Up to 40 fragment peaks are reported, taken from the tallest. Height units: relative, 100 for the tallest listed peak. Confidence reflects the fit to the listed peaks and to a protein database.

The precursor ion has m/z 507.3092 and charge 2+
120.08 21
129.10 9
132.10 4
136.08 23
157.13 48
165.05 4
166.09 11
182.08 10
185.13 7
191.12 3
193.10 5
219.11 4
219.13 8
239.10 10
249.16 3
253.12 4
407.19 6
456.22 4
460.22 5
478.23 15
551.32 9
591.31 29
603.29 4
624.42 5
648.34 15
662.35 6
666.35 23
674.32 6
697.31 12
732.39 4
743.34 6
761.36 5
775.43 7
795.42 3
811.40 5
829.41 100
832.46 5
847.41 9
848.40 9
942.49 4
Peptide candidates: {"RLIIQSNGL": "90%"}
Molecular formula: C44H80N14O13
Precursor mass error: +0.9 ppm
Explained intensity: 2%
From protein: Transcription factor JunD (JUND, P17535)
Location: 105-113
Organism: Homo sapiens
Neutral mass: 1012.604 Da
Stretches of unproven order: R1-Q5, S6-G8
Annotated peaks:
m/z 132.10: y1
m/z 624.42: b5
Probably co-isolated: ALYDKALGY (2+, m/z 507.27): y1 182.08, b2 185.13, y2 239.10, y5 551.32, b5 591.31, b6 662.35, y6 666.35, b7 775.43, y7 829.41, b8 832.46, y8 942.49

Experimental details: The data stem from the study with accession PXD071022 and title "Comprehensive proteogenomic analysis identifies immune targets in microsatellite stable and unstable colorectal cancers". The sample derives from Homo sapiens. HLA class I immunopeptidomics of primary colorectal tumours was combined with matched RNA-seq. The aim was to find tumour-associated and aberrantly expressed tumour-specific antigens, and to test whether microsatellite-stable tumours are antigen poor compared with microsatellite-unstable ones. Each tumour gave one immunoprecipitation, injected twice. The peptides were analyzed without enzymatic digestion. Acquisition instrument: Orbitrap Ascend.